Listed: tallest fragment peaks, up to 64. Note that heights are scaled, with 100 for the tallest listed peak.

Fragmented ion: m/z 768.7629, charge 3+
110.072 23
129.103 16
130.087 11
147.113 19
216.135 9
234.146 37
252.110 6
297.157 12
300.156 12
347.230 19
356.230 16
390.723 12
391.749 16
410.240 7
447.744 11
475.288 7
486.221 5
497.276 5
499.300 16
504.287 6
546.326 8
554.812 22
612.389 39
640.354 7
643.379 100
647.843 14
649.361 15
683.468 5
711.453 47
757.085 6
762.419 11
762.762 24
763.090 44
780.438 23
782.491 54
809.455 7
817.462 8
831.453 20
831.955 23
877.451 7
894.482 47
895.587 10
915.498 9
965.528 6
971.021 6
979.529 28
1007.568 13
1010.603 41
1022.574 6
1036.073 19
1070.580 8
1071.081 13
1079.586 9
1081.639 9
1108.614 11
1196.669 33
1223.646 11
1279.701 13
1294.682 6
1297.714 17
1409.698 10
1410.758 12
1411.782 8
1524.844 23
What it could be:
  RTLQLVALDADTINHPAQLSK (firm, 99%)
Chemical formula: C100H170N30O32; Monoisotopic mass: 2303.2597 Da; Precursor mass error: +3.1 ppm; Bonds covered: 17 of 20; Source protein: Voltage-dependent L-type calcium channel subunit beta-1 (CACNB1, Q02641); Location: 314-334; Protein's organism: Homo sapiens
Peak annotations: 643.38 (y6), 782.49 (b7), 711.45 (b6), 894.48 (y8), 763.09 (p-NH3 3+), 1010.60 (b9), 612.39 (b5), 234.15 (y2), 1196.67 (b11), 979.53 (b18 2+), 762.76 (p-H2O 3+), 1524.84 (b14), 780.44 (y7), 831.96 (b15 2+ M+1), 110.07 (immonium H), 554.81 (y10 2+), 831.45 (b15 2+), 347.23 (y3), 147.11 (y1), 1036.07 (b19 2+), 1297.71 (b12), 129.10 (y1-H2O), 391.75 (b7 2+), 356.23 (b6 2+), 499.30 (b4), 649.36 (b12 2+), 647.84 (y12 2+), 1007.57 (y9), 1071.08 (b20-NH3 2+), 1279.70 (b12-H2O), 300.16 (int(ALD)), 390.72 (y7 2+), 297.16 (int(PAQ)), 1223.65 (y11), 447.74 (y8 2+), 130.09 (y1-NH3), 1108.61 (y10), 1409.70 (y13), 915.50 (b17 2+), 1081.64 (b10), 1079.59 (b20 2+), 216.14 (y2-H2O), 546.33 (y5), 1070.58 (b20-H2O 2+), 475.29 (y4), 877.45 (y8-NH3), 640.35 (b12-H2O 2+), 410.24 (int(PAQL)), 1294.68 (y12), 971.02 (b18-NH3 2+), 252.11 (int(NH)), 504.29 (y9 2+), 497.28 (int(PAQLS))

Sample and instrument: The analysed material came from Homo sapiens. Ions fragmented via HCD.